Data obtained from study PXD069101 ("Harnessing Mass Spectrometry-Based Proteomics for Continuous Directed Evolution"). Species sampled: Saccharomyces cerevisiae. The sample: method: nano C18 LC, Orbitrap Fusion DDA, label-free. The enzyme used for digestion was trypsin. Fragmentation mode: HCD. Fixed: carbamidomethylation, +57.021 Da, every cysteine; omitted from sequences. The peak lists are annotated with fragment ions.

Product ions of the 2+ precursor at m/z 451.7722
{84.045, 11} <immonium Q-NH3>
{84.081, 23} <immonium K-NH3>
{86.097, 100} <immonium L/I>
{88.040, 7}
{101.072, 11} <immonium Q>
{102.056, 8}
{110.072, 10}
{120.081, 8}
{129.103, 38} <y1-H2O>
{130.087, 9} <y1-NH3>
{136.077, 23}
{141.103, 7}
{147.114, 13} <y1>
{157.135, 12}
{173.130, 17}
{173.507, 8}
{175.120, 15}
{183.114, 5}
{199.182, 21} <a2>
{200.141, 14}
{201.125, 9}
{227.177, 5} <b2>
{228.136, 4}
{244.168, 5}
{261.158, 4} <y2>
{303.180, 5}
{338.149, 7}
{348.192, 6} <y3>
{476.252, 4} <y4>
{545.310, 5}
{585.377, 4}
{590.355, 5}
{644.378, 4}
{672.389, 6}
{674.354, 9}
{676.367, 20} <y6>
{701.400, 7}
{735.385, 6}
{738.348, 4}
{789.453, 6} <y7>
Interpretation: ILSIQSNK [99%]
Modified residues: none; Molecular formula: C39H71N11O13; Mass error: +7.3 ppm; Explained intensity: 56%; Bonds covered: 6 of 7; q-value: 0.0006; From protein: Protein phosphatase 1 regulatory subunit SDS22 (SDS22, P36047); Protein positions: 207-214; Protein's organism: Saccharomyces cerevisiae; Order not shown by the fragments: S3-I4